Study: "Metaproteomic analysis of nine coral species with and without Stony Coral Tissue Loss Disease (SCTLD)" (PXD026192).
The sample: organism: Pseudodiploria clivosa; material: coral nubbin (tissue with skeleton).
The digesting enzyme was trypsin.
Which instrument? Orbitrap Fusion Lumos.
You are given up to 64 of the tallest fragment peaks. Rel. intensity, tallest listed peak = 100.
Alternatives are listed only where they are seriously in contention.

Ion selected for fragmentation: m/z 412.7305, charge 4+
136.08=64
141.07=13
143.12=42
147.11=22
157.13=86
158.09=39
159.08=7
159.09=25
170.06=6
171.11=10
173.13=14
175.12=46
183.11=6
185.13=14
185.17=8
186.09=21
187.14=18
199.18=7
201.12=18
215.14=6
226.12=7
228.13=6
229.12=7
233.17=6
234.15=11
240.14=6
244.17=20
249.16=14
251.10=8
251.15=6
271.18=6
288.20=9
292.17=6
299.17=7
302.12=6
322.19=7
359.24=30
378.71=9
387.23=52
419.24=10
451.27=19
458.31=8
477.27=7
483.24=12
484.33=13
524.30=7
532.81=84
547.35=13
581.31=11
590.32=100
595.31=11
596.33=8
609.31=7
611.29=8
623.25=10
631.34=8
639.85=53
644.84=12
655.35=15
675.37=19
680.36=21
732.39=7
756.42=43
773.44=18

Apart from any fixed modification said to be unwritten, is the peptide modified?
No modification to report.

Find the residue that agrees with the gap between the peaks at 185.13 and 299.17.
They sit 114.04 apart, and that matches asparagine (N) (residue mass 114.04).

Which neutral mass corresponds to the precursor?
1646.893 Da, which is the difference m/z − 1.00728 multiplied by 4.

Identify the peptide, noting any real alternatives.
AINAVDYKPTRPFR (99%)

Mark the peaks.
immonium Y at 136.08, int AV-CO at 143.12, a2 at 157.13, y1-NH3 at 158.09, int AV at 171.11, y1 at 175.12, b2 at 185.13, int NA at 186.09, int IN at 228.13, a3 at 271.18, int YK at 292.17, b3 at 299.17, y2 at 322.19, y6-NH3++ at 378.71, y6++ at 387.23, y3 at 419.24, y7++ at 451.27, y8-NH3++ at 524.30, y8++ at 532.81, y9-H2O++ at 581.31, y9++ at 590.32, y10-NH3++ at 631.34, y10++ at 639.85, b12-NH3++ at 655.35, y11++ at 675.37, y12++ at 732.39, y6-NH3 at 756.42, y6 at 773.44

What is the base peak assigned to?
Ion y9++ is the peak at m/z 590.32: the last 9 residues (DYKPTRPFR), charge 2+.

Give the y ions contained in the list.
y1, y2, y3, y6, y7, y8, y9, y10, y11 and y12.

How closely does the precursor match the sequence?
Theoretical m/z = 412.7296, thus error = +2.2 ppm.